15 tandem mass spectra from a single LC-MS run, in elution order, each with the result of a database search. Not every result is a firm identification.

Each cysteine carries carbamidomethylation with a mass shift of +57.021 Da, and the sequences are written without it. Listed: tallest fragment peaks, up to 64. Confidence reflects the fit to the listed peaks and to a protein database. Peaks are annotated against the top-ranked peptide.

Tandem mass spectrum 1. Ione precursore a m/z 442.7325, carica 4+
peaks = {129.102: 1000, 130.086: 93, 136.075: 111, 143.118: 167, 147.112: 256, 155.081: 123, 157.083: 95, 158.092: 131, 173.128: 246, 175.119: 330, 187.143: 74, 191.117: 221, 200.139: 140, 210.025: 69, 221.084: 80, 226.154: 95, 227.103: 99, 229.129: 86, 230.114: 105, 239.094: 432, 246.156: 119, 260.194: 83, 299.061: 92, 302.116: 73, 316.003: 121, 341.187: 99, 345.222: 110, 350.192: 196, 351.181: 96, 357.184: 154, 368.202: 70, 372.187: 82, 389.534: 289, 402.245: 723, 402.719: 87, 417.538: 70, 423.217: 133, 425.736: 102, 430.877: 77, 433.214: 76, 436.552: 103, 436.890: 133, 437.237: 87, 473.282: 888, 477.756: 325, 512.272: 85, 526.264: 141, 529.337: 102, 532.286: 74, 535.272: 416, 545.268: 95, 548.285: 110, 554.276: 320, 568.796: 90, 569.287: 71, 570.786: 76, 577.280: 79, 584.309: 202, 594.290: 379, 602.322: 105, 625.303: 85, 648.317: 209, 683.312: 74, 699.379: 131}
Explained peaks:
175.119  y1
246.156  y2
345.222  y3
402.245  y4
473.282  y5
602.322  y6
699.379  y7
350.192  y7++
368.202  b4
477.756  b10++
535.272  b11++
357.184  b11+++
389.534  b12+++
648.317  b13++
158.092  y1-NH3
229.129  y2-NH3
584.309  y6-H2O
341.187  y7-H2O++
351.181  b4-NH3
526.264  b11-H2O++
155.081  int GP
200.139  int KA
226.154  int PK
227.103  int PE
372.187  int GDKA
Shortlist:
1. GRGPKGDKASDPEAGVAR (0.99)
Formula: C72H122N26O26
Monoisotopic mass: 1766.9024 Da
From protein: Probable ATP-dependent RNA helicase DDX56 (DDX56, Q9NY93)

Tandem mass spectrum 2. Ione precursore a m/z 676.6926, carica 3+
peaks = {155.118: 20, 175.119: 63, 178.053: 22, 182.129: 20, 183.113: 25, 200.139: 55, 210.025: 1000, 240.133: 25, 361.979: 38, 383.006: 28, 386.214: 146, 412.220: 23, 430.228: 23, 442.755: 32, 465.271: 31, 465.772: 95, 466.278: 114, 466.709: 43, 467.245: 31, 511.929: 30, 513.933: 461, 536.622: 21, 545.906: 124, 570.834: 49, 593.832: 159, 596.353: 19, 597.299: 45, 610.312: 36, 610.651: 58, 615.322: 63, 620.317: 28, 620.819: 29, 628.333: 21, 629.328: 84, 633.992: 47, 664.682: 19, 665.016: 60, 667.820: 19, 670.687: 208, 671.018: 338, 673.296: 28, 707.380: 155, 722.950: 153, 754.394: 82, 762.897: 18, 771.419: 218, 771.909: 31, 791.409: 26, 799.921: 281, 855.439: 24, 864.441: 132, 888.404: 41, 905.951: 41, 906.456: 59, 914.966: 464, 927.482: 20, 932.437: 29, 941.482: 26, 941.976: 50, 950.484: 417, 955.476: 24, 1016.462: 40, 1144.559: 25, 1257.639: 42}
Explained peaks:
175.119  y1
771.419  y7
386.214  y7++
442.755  y8++
570.834  y10++
707.380  y13++
799.921  y15++
864.441  y16++
914.966  y17++
610.312  y17+++
950.484  y18++
633.992  y18+++
200.139  b2
430.228  b4
888.404  b9
1016.462  b10
1144.559  b11
1257.639  b12
629.328  b12++
927.482  b18++
754.394  y7-NH3
762.897  y14-NH3++
791.409  y15-NH3++
855.439  y16-H2O++
905.951  y17-H2O++
906.456  y17-NH3++
941.482  y18-H2O++
941.976  y18-NH3++
182.129  b2-H2O
183.113  b2-NH3
412.220  b4-H2O
597.299  b6-H2O
620.317  b12-H2O++
670.687  prec-H2O+++
671.018  prec-NH3+++
610.651  y17+++ 13C
620.819  b12-H2O++ 13C
Shortlist:
1. KATEGQGSEQKIPGATNRR (0.99)
Formula: C82H142N30O30
Monoisotopic mass: 2027.0508 Da
From protein: Antithrombin-III (SERPINC1, P41361)

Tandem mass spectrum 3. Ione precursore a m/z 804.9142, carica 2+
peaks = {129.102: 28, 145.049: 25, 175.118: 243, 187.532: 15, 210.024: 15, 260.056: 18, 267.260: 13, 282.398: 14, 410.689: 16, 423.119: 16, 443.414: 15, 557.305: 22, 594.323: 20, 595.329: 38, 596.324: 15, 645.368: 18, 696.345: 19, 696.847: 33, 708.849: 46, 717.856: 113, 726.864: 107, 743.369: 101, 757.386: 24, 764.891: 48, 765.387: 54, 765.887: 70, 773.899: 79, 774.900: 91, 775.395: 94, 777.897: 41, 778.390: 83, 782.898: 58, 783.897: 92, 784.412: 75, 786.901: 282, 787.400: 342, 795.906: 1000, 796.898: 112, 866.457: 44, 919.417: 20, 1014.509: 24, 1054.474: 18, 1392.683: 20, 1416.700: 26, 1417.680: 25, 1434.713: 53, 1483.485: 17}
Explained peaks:
175.118  y1
595.329  y4
866.457  y6
557.305  b5
743.369  b7
1014.509  b9
1434.713  b12
717.856  b12++
1416.700  b12-H2O
1417.680  b12-NH3
708.849  b12-H2O++
795.906  prec-H2O++
Shortlist:
1. LTRGEADRDTYRR (0.90)
Formula: C65H109N25O23
Monoisotopic mass: 1607.8128 Da
From protein: Small ribosomal subunit protein eS10 (RPS10, P46783)

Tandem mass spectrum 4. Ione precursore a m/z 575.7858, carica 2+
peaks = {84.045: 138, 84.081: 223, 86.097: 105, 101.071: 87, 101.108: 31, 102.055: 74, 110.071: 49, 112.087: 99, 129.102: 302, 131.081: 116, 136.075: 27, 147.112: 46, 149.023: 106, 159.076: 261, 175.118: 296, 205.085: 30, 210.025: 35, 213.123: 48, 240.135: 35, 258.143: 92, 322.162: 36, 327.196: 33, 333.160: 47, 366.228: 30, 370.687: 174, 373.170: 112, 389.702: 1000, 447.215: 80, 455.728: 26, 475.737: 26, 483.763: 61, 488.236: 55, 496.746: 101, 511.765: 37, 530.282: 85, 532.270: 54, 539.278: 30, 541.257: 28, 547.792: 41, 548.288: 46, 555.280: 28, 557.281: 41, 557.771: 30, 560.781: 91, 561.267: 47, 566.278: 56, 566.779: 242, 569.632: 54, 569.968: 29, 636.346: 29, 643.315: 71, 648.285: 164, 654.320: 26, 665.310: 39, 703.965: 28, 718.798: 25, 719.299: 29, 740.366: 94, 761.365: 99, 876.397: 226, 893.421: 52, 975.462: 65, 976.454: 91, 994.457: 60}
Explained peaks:
175.118  y1
665.310  y5
333.160  y5++
389.702  y6++
893.421  y7
447.215  y7++
496.746  y8++
532.270  y9++
159.076  b2
258.143  b3
373.170  b4
976.454  b9
648.285  y5-NH3
761.365  y6-NH3
876.397  y7-NH3
975.462  y8-NH3
488.236  y8-NH3++
240.135  b3-H2O
555.280  b6-H2O
131.081  a2
566.779  prec-H2O++
86.097  immonium L/I
112.087  immonium R-NH3
Shortlist:
1. SAVDLSCSRR (0.99)
Formula: C44H79N17O17S
Monoisotopic mass: 1149.5561 Da
From protein: Plakophilin-3 (PKP3, Q9Y446)

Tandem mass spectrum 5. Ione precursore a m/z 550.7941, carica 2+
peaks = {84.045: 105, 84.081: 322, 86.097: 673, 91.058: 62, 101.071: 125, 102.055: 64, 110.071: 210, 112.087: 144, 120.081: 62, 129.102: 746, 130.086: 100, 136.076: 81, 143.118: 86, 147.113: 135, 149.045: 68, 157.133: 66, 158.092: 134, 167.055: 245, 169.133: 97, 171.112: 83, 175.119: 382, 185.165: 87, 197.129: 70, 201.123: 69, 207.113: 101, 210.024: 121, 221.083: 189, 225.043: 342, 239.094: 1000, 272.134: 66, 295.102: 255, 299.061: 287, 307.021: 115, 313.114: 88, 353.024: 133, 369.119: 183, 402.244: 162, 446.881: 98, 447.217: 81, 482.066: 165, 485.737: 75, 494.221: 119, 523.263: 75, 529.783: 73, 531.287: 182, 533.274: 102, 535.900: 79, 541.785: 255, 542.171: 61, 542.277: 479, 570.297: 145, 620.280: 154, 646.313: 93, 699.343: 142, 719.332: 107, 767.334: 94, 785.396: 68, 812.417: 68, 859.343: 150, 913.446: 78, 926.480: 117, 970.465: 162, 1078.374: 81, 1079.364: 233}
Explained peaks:
175.119  y1
402.244  y4
531.287  y5
646.313  y6
171.112  b2
570.297  b6
699.343  b7
812.417  b8
158.092  y1-NH3
272.134  y3-NH3
785.396  y7-NH3
913.446  y9-NH3
970.465  y10-NH3
485.737  y10-NH3++
143.118  a2
541.785  prec-H2O++
542.277  prec-NH3++
84.045  immonium E-H2O
86.097  immonium L/I
102.055  immonium E
112.087  immonium R-NH3
Shortlist:
1. LGGARDELGGR (0.99)
Formula: C44H77N17O16
Monoisotopic mass: 1099.5734 Da

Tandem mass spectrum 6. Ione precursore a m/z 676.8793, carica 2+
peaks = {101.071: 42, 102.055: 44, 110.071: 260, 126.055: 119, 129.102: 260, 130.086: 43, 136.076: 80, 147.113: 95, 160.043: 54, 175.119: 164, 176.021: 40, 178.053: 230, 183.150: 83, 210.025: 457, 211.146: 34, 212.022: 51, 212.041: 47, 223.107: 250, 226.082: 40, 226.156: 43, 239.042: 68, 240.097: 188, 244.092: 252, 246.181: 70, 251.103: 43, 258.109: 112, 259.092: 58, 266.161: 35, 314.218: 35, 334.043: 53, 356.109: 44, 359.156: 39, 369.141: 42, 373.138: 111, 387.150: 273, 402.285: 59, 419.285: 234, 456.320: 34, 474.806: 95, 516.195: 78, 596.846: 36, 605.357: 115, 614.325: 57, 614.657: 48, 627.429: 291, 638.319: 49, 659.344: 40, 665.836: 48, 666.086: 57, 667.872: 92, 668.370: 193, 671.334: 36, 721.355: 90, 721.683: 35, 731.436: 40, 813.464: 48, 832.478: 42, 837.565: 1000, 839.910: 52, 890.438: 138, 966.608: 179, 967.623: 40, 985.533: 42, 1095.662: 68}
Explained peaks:
175.119  y1
402.285  y3
627.429  y5
314.218  y5++
837.565  y7
419.285  y7++
966.608  y8
1095.662  y9
605.357  y10++
258.109  b2
387.150  b3
516.195  b4
474.806  y8-H2O++
596.846  y10-NH3++
240.097  b2-H2O
369.141  b3-H2O
359.156  a3
667.872  prec-H2O++
668.370  prec-NH3++
183.150  int PL-CO
211.146  int PL
226.082  int NE-H2O
226.156  int PK
244.092  int NE
259.092  int EE
102.055  immonium E
Shortlist:
1. (ac)-TNEEPLPKKVR (0.99)
Formula: C59H101N17O19
Monoisotopic mass: 1351.7460 Da

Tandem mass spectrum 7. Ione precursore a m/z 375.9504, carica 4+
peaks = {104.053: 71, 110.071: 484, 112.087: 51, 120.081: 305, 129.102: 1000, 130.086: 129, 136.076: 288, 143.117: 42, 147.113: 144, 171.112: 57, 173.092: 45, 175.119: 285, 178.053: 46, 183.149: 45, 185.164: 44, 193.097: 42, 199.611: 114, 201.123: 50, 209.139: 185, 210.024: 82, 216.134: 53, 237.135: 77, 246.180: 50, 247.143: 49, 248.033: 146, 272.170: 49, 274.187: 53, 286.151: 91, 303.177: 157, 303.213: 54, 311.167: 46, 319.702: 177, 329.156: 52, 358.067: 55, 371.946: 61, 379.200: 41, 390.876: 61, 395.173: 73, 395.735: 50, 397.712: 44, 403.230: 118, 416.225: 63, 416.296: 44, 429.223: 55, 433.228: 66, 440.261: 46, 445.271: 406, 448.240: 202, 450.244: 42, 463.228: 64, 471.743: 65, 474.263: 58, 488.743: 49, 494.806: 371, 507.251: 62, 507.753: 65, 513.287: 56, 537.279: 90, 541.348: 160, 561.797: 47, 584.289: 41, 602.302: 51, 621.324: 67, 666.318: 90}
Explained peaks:
175.119  y1
303.177  y2
450.244  y3
537.279  y4
666.318  y5
397.712  y6++
433.228  y7++
561.797  y9++
429.223  y10+++
216.134  b2
379.200  b3
286.151  y2-NH3
488.743  y8-H2O++
112.087  immonium R-NH3
120.081  immonium F
136.076  immonium Y
Shortlist:
1. SKYKEAKESFQR (0.99)
Formula: C66H105N19O21
Monoisotopic mass: 1499.7732 Da

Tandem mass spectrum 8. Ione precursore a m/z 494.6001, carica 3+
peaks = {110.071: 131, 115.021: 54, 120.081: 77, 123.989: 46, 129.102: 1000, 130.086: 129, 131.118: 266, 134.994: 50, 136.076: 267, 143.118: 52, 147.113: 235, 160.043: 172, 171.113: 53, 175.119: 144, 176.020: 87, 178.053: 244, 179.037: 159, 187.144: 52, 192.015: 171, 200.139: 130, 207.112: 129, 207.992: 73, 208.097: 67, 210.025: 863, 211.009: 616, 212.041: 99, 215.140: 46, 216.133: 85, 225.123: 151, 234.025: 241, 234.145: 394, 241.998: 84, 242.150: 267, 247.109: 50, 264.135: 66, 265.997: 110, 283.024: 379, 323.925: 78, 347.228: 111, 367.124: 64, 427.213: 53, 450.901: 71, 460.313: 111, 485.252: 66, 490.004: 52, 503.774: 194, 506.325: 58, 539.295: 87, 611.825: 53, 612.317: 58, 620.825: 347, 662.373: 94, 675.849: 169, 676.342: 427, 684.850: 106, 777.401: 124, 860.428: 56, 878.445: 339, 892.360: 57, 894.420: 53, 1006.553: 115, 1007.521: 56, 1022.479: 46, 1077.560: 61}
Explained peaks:
147.113  y1
234.145  y2
347.228  y3
460.313  y4
662.373  y6
777.401  y7
878.445  y8
503.774  y9++
539.295  y10++
620.825  y11++
684.850  y12++
242.150  b2
1022.479  b9
129.102  y1-H2O
130.086  y1-NH3
216.133  y2-H2O
860.428  y8-H2O
611.825  y11-H2O++
612.317  y11-NH3++
675.849  y12-H2O++
676.342  y12-NH3++
225.123  b2-NH3
136.076  immonium Y
Shortlist:
1. IQYAKTDSDIISK (0.99)
Formula: C65H108N16O23
Monoisotopic mass: 1480.7773 Da

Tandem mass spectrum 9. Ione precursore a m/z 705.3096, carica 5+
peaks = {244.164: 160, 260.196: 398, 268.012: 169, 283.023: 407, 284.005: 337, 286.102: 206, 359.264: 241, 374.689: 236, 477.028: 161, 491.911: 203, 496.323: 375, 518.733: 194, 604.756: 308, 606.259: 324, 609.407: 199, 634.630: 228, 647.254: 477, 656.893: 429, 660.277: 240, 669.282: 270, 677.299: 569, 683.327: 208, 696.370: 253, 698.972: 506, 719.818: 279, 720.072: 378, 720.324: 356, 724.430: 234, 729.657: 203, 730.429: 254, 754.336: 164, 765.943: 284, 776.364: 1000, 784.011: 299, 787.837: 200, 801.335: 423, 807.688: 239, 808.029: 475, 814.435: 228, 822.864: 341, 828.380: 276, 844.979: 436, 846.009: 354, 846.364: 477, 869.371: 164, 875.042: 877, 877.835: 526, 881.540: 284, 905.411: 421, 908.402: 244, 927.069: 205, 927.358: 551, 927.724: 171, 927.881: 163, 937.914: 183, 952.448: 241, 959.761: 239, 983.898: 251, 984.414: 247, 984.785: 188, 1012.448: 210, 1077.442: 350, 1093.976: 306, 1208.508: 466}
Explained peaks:
244.164  y2
1012.448  y16++
1093.976  y17++
729.657  y17+++
784.011  y18+++
807.688  y19+++
875.042  y21+++
927.069  y23+++
647.254  b6
801.335  b8
808.029  y19+++ 13C
Shortlist:
1. CVICGGPGVSDAYYCKECTIQEKDRDGCPK (0.90)
Formula: C144H228N42O51S5
Monoisotopic mass: 3521.5142 Da
From protein: PHD finger-like domain-containing protein 5A (PHF5A, Q7RTV0)

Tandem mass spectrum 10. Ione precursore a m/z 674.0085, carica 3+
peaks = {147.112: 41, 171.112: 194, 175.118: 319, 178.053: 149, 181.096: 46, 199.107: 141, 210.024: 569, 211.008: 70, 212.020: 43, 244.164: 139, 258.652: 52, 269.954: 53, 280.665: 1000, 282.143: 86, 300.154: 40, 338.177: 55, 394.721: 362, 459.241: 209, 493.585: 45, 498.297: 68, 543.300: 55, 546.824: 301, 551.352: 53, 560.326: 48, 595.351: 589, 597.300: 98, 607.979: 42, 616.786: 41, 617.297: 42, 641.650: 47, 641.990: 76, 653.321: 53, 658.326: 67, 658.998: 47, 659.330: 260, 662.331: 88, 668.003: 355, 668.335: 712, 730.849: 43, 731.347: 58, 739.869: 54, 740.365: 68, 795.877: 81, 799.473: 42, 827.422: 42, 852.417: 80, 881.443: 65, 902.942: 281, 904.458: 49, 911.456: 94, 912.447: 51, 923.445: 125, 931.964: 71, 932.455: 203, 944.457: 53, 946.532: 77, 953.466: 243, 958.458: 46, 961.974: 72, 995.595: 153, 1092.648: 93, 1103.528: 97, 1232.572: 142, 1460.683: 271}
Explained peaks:
175.118  y1
560.326  y4
280.665  y4++
338.177  y5++
394.721  y6++
459.241  y7++
597.300  y9++
739.869  y11++
911.456  y14++
961.974  y15++
641.650  y15+++
199.107  b2
300.154  b3
827.422  b7
1103.528  b9
1232.572  b10
616.786  b10++
1460.683  b12
730.849  b12++
923.445  b15++
543.300  y4-NH3
658.326  y5-NH3
731.347  y11-NH3++
795.877  y12-NH3++
852.417  y13-NH3++
902.942  y14-NH3++
953.466  y15-NH3++
181.096  b2-H2O
282.143  b3-H2O
171.112  a2
668.003  prec-H2O+++
668.335  prec-NH3+++
740.365  y11++ 13C
Shortlist:
1. PTTIEREFEELDTQRR (0.99)
Formula: C85H138N26O31
Monoisotopic mass: 2019.0021 Da
From protein: Tyrosine-protein phosphatase non-receptor type 2 (PTPN2, P17706)

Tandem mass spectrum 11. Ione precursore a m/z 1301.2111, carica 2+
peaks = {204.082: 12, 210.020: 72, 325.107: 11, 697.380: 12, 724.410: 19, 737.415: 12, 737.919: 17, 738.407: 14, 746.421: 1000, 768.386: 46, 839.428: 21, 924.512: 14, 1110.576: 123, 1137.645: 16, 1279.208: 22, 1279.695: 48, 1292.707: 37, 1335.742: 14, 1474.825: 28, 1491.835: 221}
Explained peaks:
1491.835  y15
746.421  y15++
697.380  b8
924.512  b10
1110.576  b12
737.415  y15-H2O++
737.919  y15-H2O++ 13C
Shortlist:
1. TAVAPSAVNLADPRTPTAPAVNLAGAR (0.60)
2. something else (0.40)

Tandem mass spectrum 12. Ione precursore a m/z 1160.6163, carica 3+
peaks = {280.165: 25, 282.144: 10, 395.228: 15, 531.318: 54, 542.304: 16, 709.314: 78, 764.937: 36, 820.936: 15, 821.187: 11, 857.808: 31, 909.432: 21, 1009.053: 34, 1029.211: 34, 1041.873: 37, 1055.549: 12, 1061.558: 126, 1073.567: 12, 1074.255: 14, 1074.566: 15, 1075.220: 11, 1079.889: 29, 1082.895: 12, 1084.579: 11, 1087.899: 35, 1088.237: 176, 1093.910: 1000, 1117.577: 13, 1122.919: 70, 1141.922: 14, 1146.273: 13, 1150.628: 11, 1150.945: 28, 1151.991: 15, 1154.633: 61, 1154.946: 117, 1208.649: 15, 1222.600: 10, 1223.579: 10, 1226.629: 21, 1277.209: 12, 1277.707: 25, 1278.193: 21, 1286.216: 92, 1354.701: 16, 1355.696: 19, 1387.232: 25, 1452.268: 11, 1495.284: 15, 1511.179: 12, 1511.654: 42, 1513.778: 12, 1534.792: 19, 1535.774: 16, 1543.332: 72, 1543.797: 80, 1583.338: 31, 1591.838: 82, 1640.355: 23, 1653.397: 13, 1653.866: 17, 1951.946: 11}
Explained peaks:
542.304  y5
531.318  y9++
764.937  y13++
1009.053  y18++
1073.567  y19++
1286.216  y23++
1387.232  y25++
1543.332  y28++
1591.838  y29++
1061.558  y29+++
1640.355  y30++
1093.910  y30+++
1122.919  y31+++
395.228  b4
909.432  b9
1951.946  b19
1277.209  y23-H2O++
1277.707  y23-NH3++
1534.792  y28-NH3++
1583.338  y29-NH3++
280.165  b3-H2O
1154.946  prec-NH3+++
282.144  int SPP
Shortlist:
1. LSPPPSQSDQLLAESSSARPQLELHLRPQAAR (0.90)
Formula: C149H247N47O49
Monoisotopic mass: 3478.8281 Da
From protein: Growth/differentiation factor 15 (GDF15, Q99988)

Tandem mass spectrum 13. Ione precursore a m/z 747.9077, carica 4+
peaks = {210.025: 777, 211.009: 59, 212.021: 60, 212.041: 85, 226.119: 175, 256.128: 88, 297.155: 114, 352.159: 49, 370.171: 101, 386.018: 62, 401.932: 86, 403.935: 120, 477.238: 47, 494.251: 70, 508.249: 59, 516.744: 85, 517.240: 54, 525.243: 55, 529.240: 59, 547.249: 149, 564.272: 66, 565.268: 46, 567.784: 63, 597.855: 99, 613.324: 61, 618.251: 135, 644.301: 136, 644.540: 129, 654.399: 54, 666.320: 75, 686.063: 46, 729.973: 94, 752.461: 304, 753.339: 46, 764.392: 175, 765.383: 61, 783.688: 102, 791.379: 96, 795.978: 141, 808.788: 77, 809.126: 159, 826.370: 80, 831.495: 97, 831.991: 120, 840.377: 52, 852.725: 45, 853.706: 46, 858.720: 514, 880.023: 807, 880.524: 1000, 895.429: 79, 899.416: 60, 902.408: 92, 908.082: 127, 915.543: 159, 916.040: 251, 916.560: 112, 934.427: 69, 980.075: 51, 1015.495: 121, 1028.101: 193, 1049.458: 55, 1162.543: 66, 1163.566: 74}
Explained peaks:
597.855  y11++
654.399  y12++
752.461  y14++
795.978  y15++
831.495  y16++
880.023  y17++
915.543  y18++
1028.101  y20++
808.788  y24+++
565.268  b6
934.427  b10
547.249  b6-H2O
644.301  b7-H2O
256.128  int PAS
297.155  int PQA
370.171  int PGSQ
809.126  y24+++ 13C
831.991  y16++ 13C
880.524  y17++ 13C
916.040  y18++ 13C
Shortlist:
1. TSAGTFPGSQPQAPASPVLPARPPPPPLPR (0.90)
Formula: C136H214N38O38
Monoisotopic mass: 2987.5981 Da
From protein: Latent-transforming growth factor beta-binding protein 4 (LTBP4, Q8N2S1)
Looks chimeric with: KEKEEEELFPESERPEMLSEQEHMSISGSSAR, charge 5, m/z 747.95; its peaks: y6 564.272, y8 764.392, y9 895.429, b7 902.408, b8 1015.495

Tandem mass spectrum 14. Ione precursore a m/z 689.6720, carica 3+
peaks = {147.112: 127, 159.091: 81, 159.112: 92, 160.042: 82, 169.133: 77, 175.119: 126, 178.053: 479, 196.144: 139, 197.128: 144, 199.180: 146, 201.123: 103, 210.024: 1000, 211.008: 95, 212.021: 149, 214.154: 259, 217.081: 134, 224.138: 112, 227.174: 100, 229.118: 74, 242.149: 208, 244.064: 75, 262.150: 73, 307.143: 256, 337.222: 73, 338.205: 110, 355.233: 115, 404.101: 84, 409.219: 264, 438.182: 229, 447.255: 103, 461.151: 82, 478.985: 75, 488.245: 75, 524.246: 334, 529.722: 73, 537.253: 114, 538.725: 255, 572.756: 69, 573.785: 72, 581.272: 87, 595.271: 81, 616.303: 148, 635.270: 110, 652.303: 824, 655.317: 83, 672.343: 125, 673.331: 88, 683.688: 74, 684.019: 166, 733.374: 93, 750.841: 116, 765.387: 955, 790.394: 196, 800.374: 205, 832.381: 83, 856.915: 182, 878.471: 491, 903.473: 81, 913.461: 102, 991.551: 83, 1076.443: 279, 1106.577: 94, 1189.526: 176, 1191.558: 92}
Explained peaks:
175.119  y1
262.150  y2
409.219  y3
524.246  y4
652.303  y5
765.387  y6
878.471  y7
991.551  y8
1106.577  y9
488.245  b5
616.303  b6
832.381  b8
1076.443  b10
538.725  b10++
1189.526  b11
595.271  b11++
635.270  y5-NH3
529.722  b10-H2O++
199.180  int LL-CO
201.123  int DL-CO
214.154  int LQ-CO
217.081  int SE
227.174  int LL
229.118  int DL
242.149  int LQ
355.233  int LLQ
461.151  int SEED
Shortlist:
1. GSSKQQSEEDLLLQDFSR (0.99)
Formula: C86H139N25O34
Monoisotopic mass: 2065.9916 Da
From protein: Translocon-associated protein subunit gamma (SSR3, Q9UNL2)

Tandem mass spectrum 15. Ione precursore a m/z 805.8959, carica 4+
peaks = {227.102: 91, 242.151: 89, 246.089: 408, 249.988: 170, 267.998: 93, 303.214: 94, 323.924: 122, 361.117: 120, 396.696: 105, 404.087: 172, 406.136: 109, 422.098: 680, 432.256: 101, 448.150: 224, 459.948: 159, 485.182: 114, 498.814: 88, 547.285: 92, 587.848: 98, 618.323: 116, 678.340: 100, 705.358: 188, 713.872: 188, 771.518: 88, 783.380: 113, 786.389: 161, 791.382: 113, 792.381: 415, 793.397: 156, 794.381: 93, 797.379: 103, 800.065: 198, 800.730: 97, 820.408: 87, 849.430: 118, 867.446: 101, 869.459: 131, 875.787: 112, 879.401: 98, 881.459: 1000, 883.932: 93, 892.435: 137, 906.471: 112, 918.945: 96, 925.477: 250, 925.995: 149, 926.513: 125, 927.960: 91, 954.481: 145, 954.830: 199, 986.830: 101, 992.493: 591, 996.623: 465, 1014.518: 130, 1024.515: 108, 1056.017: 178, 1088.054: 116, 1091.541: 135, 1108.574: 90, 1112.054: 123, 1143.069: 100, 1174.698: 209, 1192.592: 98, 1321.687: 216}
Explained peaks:
303.214  y2
432.256  y3
547.285  y4
618.323  y5
705.358  y6
792.381  y7
396.696  y7++
1091.541  y10
1192.592  y11
1088.054  y19++
1321.687  y23++
881.459  y23+++
992.493  y26+++
246.089  b2
361.117  b3
448.150  b4
820.408  b14-NH3++
Shortlist:
1. NMDSMPELQKLQQLKDETGELSSADEKR (0.90)
Formula: C132H222N38O51S2
Monoisotopic mass: 3219.5388 Da

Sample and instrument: The study covers Homo sapiens and Mus musculus. The proteins had been digested by trypsin. Spectra from Q Exactive.